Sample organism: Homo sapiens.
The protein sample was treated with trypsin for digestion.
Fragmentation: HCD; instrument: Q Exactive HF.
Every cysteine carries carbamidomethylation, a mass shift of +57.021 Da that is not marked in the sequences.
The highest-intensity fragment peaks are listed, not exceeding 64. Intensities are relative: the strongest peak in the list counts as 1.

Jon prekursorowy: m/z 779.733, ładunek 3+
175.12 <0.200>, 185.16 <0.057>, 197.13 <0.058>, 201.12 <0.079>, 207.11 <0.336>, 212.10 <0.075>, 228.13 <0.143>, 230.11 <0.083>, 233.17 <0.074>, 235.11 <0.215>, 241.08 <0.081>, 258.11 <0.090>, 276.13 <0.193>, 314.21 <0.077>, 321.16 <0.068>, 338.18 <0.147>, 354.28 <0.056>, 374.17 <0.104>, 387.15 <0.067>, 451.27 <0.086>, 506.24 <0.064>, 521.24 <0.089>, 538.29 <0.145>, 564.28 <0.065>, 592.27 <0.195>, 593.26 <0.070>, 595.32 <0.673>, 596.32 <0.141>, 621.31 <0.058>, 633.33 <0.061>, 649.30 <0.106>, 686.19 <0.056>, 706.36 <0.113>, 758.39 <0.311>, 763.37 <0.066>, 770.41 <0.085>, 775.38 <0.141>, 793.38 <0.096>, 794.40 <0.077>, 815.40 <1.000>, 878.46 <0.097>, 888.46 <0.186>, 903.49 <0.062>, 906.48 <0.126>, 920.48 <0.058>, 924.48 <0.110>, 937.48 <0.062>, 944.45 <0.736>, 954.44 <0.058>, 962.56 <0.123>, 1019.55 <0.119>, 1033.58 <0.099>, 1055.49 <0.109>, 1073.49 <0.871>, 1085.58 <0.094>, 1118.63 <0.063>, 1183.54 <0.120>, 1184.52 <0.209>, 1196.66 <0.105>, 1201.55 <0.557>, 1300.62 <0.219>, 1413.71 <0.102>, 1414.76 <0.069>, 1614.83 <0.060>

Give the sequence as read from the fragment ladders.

The precursor sits at m/z 779.733 with charge 3+, so the neutral mass is 2336.177 Da.

y ions in order from the C-terminus, measured from water plus a proton (19.018):
y1 175.12: +156.10 = R
y2 338.18: +163.06 = Y
y3 451.27: +113.09 = L/I
y4 538.29: +87.02 = S
y5 595.32: +57.03 = G
y6 758.39: +163.07 = Y
y7 815.40: +57.01 = G
y8 944.45: +129.05 = E
y9 1073.49: +129.04 = E
y10 1201.55: +128.06 = Q
y11 1300.62: +99.07 = V
y12 1413.71: +113.09 = L/I
End of the y ladder to MH+: 923.47 = a gap, left open

The b series goes from the N-terminus, and its starting value is a proton (1.007):
b2 235.11: +234.10 = a gap that could be A + Y, or F + S, or H + P
b ion 924.48: +689.37 = a gap, left open

From these steps alone: <234.10><689.37>LVQEEGYGSLYR. Mass does not tell L from I, so L stands for either.

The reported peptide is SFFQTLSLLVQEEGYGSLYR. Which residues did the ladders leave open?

234.10 = SF (calculated 234.100)
689.37 = FQTLSL (calculated 689.375)
Total: 2336.169 Da calculated, 2336.177 Da from the precursor.

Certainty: high
Interpreted peaks: 175.12 is y1 | 338.18 is y2 | 451.27 is y3 | 538.29 is y4 | 595.32 is y5 | 758.39 is y6 | 815.40 is y7 | 944.45 is y8 | 1073.49 is y9 | 1201.55 is y10 | 1300.62 is y11 | 1413.71 is y12 | 235.11 is b2 | 924.48 is b8 | 321.16 is y2-NH3 | 1055.49 is y9-H2O | 1183.54 is y10-H2O | 1184.52 is y10-NH3 | 592.27 is y10-H2O²⁺ | 706.36 is b6-H2O | 793.38 is b7-H2O | 906.48 is b8-H2O | 1019.55 is b9-H2O | 1118.63 is b10-H2O | 207.11 is a2 | 201.12 is internal-LS | 212.10 is internal-QT-H2O | 228.13 is internal-VQ | 230.11 is internal-QT | 258.11 is internal-QE | 276.13 is internal-FQ | 314.21 is internal-LSL | 387.15 is internal-QEE